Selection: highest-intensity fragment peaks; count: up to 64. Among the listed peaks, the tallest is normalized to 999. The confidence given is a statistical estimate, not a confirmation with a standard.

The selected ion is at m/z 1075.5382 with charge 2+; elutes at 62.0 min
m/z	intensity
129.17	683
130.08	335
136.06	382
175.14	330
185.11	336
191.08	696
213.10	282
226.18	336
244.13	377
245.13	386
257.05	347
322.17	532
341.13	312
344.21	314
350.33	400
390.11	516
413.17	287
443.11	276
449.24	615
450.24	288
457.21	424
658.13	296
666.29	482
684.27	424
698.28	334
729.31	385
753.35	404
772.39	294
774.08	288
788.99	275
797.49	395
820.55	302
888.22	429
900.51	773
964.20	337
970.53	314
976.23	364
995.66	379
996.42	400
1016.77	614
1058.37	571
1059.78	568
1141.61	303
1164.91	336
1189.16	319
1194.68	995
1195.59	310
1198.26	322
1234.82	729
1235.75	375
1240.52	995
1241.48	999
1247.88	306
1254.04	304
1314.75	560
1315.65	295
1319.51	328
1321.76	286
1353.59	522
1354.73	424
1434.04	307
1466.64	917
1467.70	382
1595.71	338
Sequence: VSQQLQLIDEQDSYIQSR (firm)
Molecular formula: C91H148N26O34
Calculated mass: 2149.0651 Da
Precursor error: -1.5 ppm
Share of listed intensity explained: 26%
Backbone bonds with an ion: 9 of 17
Neutral mass: 2149.062 Da
Order not shown by the fragments: V1-Q4, L5-Q6, D9-E10, Q11-D12, Y14-I15, Q16-S17
Marked peaks: 175.14 -> y1 +R | 390.11 -> y3 +QS | 666.29 -> y5 +YI | 753.35 -> y6 +S | 996.42 -> y8 +QD | 1240.52 -> y10 +DE | 1353.59 -> y11 +I | 1466.64 -> y12 +L | 443.11 -> b4 | 684.27 -> b6 +LQ | 797.49 -> b7 +L | 788.99 -> y13-H2O++ | 136.06 -> immonium Y | 1354.73 -> y11 isotope | 1467.70 -> y12 isotope

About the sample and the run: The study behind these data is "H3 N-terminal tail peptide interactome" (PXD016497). The biological source of the sample is Xenopus laevis. Sample conditions: material: egg extract; extract: biotinylated H3.3 N-terminal tail peptide pull-down, streptavidin beads. Peptides were produced with trypsin as the protease. MS instrument: Orbitrap Fusion | fragmentation: HCD. Fragment m/z values are accurate only to about 0.5.